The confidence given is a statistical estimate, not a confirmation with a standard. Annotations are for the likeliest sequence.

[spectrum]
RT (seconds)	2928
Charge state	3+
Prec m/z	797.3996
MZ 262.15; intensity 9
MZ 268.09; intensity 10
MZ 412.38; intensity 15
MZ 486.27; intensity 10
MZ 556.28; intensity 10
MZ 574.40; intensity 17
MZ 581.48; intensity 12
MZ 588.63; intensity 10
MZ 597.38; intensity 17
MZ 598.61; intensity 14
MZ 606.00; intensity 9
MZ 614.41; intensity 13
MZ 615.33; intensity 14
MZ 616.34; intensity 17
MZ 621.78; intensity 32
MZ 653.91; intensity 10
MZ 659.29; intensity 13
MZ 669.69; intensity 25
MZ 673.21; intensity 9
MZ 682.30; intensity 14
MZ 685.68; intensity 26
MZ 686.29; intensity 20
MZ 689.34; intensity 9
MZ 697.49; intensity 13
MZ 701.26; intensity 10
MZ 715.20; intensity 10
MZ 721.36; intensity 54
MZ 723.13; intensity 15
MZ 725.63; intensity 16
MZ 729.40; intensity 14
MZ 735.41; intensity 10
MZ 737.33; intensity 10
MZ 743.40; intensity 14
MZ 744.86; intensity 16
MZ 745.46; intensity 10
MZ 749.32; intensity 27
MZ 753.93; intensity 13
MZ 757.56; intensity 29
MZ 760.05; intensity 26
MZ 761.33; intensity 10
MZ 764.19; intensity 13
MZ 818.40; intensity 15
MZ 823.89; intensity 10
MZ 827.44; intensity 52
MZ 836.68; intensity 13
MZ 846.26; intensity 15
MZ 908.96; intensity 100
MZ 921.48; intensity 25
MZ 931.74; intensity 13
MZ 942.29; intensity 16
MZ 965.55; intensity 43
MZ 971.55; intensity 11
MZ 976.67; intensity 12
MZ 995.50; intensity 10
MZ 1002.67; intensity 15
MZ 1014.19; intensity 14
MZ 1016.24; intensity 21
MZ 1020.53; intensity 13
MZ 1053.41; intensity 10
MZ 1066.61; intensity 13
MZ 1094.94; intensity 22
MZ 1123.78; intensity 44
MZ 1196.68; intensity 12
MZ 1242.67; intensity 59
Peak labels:
ion	m/z
y2	262.15
b7-18	556.28
b7	574.40
y12^2	621.78
y13^2	686.29
y14^2	721.36
b8	737.33
y7	745.46
b9-18 or y16-18^2	818.40
b17^2	823.89
y16^2	827.44
b9	836.68
y17^2	908.96
y18^2	965.55
y9	971.55
b11-18	1002.67
y19^2	1016.24
b11	1020.53
y20^2	1066.61
y22^2	1123.78
y12	1242.67
Top hit: SGGGTTLYVLAKPSSPEVS(+27.99)GPDSR (more likely than not); or SGGGTTLYVLAKPSSPEVSGPDS(+27.99)R (less likely)
Observed mass: 2389.177 Da

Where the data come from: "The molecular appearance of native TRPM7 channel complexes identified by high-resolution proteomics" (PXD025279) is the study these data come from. Digestion was done with trypsin. Instrument of acquisition: LTQ Orbitrap Elite. The fragment scans are low resolution (about ±0.5 m/z).